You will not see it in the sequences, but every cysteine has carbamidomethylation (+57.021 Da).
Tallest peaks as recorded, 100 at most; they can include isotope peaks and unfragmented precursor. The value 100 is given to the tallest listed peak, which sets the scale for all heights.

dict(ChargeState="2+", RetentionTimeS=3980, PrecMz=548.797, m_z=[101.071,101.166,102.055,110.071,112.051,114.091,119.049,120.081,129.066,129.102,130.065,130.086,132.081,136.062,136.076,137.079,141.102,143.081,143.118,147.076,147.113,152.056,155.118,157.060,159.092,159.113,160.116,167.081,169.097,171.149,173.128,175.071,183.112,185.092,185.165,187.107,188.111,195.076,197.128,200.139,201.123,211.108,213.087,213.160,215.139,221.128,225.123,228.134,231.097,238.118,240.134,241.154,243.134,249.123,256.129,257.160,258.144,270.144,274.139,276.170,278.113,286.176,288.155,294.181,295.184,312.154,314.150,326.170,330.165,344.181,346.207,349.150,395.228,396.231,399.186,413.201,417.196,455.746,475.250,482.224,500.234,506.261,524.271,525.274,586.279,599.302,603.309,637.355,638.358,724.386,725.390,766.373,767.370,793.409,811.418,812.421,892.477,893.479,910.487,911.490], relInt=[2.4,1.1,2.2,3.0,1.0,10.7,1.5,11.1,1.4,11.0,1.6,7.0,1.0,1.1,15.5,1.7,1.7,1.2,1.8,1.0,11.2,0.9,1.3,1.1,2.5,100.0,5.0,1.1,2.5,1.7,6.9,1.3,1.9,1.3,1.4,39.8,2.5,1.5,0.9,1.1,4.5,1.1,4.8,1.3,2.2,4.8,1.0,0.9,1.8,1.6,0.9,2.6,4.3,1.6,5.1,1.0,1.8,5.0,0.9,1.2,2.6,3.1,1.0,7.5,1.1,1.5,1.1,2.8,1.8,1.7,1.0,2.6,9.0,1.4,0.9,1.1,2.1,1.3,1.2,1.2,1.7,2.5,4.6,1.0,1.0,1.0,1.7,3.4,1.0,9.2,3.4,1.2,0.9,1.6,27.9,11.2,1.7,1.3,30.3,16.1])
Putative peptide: SVVSSLETFK
Est. probability: 0.99
Chemical formula: C49H81N11O17; Monoisotopic mass: 1095.5812 Da; Backbone bonds with an ion: 8 of 9; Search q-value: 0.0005; Protein's organism: Brugia malayi; Precursor neutral mass: 1095.579 Da; Residues whose order the peaks leave open: S1-V2
Peak annotations: 102.06 = immonium E, 120.08 = immonium F, 129.10 = y(1)-H2O+, 130.09 = y(1)-NH3+, 147.08 = internal SS-CO, 147.11 = y(1)+, 157.06 = internal SS-H2O, 159.11 = a(2)+, 160.12 = a(2)+ M+1, 169.10 = b(2)-H2O+, 173.13 = internal SL-CO, 175.07 = internal SS, 183.11 = internal SL-H2O, 187.11 = b(2)+, 188.11 = b(2)+ M+1, 201.12 = internal SL, 213.09 = internal ET-H2O, 215.14 = internal LE-CO, 221.13 = internal TF-CO, 225.12 = internal LE-H2O, 231.10 = internal ET, 243.13 = internal LE, 249.12 = internal TF, 256.13 = internal VSS-H2O, 270.14 = internal SSL-H2O, 274.14 = internal VSS, 276.17 = y(2)-H2O+, 286.18 = b(3)+, 288.16 = internal SSL, 294.18 = y(2)+, 295.18 = y(2)+ M+1, 312.15 = internal SLE-H2O, 326.17 = internal LET-H2O, 330.17 = internal SLE, 344.18 = internal LET, 395.23 = y(3)+, 396.23 = y(3)+ M+1, 417.20 = internal SSLE, 455.75 = y(8)++, 506.26 = y(4)-H2O+, 524.27 = y(4)+, 525.27 = y(4)+ M+1, 637.36 = y(5)+, 638.36 = y(5)+ M+1, 724.39 = y(6)+, 725.39 = y(6)+ M+1, 793.41 = y(7)-H2O+, 811.42 = y(7)+, 812.42 = y(7)+ M+1, 892.48 = y(8)-H2O+, 893.48 = y(8)-H2O+ M+1, 910.49 = y(8)+, 911.49 = y(8)+ M+1
Likely co-fragmented peptide: YNAVLEDAYQEAQK [z=3] - 278.11 = b(2)+, 346.21 = y(3)+, 349.15 = b(3)+, 475.25 = y(4)+, 603.31 = y(5)+, 766.37 = y(6)+

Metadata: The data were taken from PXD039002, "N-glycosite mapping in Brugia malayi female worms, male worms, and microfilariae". Organism: Brugia malayi. The sample: material: microfilariae; time: microfilariae; treatment: PNGase F deglycosylation in 18O water; extract: total tryptic peptides (no enrichment). Peptides were produced with trypsin as the protease. The fragmentation method was HCD, and the measurements were made on Q Exactive.